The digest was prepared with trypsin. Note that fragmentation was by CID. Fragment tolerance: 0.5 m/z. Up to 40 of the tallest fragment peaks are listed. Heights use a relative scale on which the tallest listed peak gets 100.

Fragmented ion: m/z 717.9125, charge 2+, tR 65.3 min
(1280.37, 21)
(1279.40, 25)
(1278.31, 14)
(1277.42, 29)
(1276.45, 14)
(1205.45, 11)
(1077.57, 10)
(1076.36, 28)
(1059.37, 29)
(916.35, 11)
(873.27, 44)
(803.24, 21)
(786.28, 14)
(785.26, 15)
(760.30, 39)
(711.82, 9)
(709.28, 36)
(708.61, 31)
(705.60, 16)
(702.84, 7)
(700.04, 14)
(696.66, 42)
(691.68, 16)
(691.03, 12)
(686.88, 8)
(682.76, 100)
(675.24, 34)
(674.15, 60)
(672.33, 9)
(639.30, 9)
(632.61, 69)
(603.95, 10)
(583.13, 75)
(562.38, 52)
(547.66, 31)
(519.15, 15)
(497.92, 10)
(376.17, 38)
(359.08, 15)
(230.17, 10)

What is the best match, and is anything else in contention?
{"(+229.16)-EC(+57.02)LQLWK(+229.16)": "99%"}

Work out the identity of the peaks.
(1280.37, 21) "n/a"
(1279.40, 25) "n/a"
(1278.31, 14) "n/a"
(1277.42, 29) "n/a"
(1276.45, 14) "n/a"
(1205.45, 11) "n/a"
(1077.57, 10) "n/a"
(1076.36, 28) "y6"
(1059.37, 29) "b6"
(916.35, 11) "y5"
(873.27, 44) "b5"
(803.24, 21) "y4"
(786.28, 14) "n/a"
(785.26, 15) "n/a"
(760.30, 39) "b4"
(711.82, 9) "n/a"
(709.28, 36) "n/a"
(708.61, 31) "p-H2O++"
(705.60, 16) "n/a"
(702.84, 7) "n/a"
(700.04, 14) "n/a"
(696.66, 42) "n/a"
(691.68, 16) "n/a"
(691.03, 12) "n/a"
(686.88, 8) "n/a"
(682.76, 100) "n/a"
(675.24, 34) "n/a"
(674.15, 60) "n/a"
(672.33, 9) "n/a"
(639.30, 9) "n/a"
(632.61, 69) "n/a"
(603.95, 10) "n/a"
(583.13, 75) "n/a"
(562.38, 52) "y2"
(547.66, 31) "n/a"
(519.15, 15) "b2"
(497.92, 10) "n/a"
(376.17, 38) "y1"
(359.08, 15) "b1"
(230.17, 10) "n/a"

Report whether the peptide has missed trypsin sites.
Missed sites: 0.

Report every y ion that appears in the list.
y1, y2, y4, y5 and y6.

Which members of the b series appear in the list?
b1, b2, b4, b5 and b6.

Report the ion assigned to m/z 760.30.
The m/z 760.30 peak is b4, meaning the first 4 residues (ECLQ), charge 1+.